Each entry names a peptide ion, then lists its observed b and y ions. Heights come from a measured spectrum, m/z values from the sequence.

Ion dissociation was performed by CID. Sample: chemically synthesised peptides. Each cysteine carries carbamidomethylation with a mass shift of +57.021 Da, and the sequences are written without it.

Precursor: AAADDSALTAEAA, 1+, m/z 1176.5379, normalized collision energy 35
575.304; I=40 y6
602.242; I=50 b7
715.326; I=90 b8
733.373; I=20 y8
816.373; I=250 b9
848.400; I=10 y9
887.411; I=260 b10
1016.453; I=799 b11
1034.464; I=40 y11
1087.490; I=999 b12

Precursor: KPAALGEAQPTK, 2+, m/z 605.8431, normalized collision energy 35
226.155; I=190 b2
248.160; I=71 y2
297.192; I=71 b3
345.213; I=690 y3
368.229; I=143 b4
369.711; I=24 b8++
473.272; I=71 y4
481.313; I=357 b5
482.267; I=143 b10++
532.790; I=95 b11++
538.335; I=48 b6
541.796; I=999 y11++
544.309; I=404 y5
667.377; I=238 b7
673.352; I=119 y6
730.373; I=999 y7
738.414; I=238 b8
843.457; I=476 y8
866.473; I=928 b9
914.494; I=619 y9
963.526; I=48 b10
985.531; I=619 y10
1064.573; I=166 b11
1082.584; I=809 y11

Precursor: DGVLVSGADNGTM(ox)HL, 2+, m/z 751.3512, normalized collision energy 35
269.161; I=10 y2
272.124; I=130 b3
385.208; I=220 b4
416.196; I=40 y3
437.690; I=20 y8++
466.201; I=30 y9++
484.277; I=300 b5
509.717; I=90 y10++
517.244; I=50 y4
559.251; I=50 y11++
571.309; I=190 b6
574.265; I=140 y5
615.793; I=400 y12++
628.330; I=140 b7
665.327; I=160 y13++
685.804; I=699 b14++
688.308; I=200 y6
693.838; I=180 y14++
699.367; I=230 b8
803.335; I=220 y7
814.394; I=100 b9
874.372; I=240 y8
928.437; I=100 b10
931.394; I=450 y9
985.458; I=40 b11
1018.426; I=999 y10
1086.506; I=50 b12
1117.494; I=260 y11
1230.578; I=60 y12
1233.542; I=10 b13

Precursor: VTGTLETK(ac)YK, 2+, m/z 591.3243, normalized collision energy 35
201.123; I=190 b2
258.145; I=10 b3
310.176; I=110 y2
355.690; I=30 y5++
359.193; I=110 b4
412.232; I=30 y6++
436.740; I=30 b8++
462.755; I=30 y7++
472.277; I=200 b5
480.282; I=130 y3
491.266; I=170 y8++
518.271; I=20 b9++
541.790; I=310 y9++
581.329; I=549 y4
601.319; I=50 b6
702.367; I=20 b7
710.372; I=639 y5
823.456; I=450 y6
872.472; I=110 b8
924.504; I=100 y7
981.525; I=999 y8
1035.536; I=100 b9
1082.573; I=60 y9

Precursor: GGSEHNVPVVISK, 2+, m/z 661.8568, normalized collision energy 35
234.145; I=240 y2
347.229; I=300 y3
389.678; I=10 b8++
439.212; I=90 b9++
446.297; I=170 y4
468.184; I=230 b5
488.746; I=150 b10++
496.798; I=589 y9++
545.366; I=70 y5
561.319; I=60 y10++
582.227; I=250 b6
588.804; I=60 b12++
604.835; I=110 y11++
633.346; I=40 y12++
642.419; I=999 y6
681.295; I=779 b7
741.487; I=350 y7
778.348; I=20 b8
855.530; I=569 y8
877.416; I=240 b9
976.485; I=609 b10
992.589; I=180 y9
1089.569; I=809 b11
1176.601; I=140 b12

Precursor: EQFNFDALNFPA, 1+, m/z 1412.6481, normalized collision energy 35
561.303; I=40 y5
781.315; I=10 b6
852.352; I=60 b7
965.436; I=130 b8
1079.479; I=160 b9
1226.548; I=999 b10
1323.600; I=20 b11

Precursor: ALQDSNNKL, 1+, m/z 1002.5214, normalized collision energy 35
313.187; I=50 b3
374.240; I=100 y3
428.214; I=200 b4
488.283; I=170 y4
515.246; I=180 b5
575.315; I=999 y5
629.289; I=260 b6
690.342; I=599 y6
743.332; I=589 b7
818.400; I=380 y7
871.427; I=430 b8
931.484; I=80 y8

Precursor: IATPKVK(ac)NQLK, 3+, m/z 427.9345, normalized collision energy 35
185.128; I=90 b2
286.176; I=30 b3
450.287; I=20 y7++
498.814; I=270 y8++
502.298; I=20 y4
549.338; I=999 y9++
584.856; I=290 y10++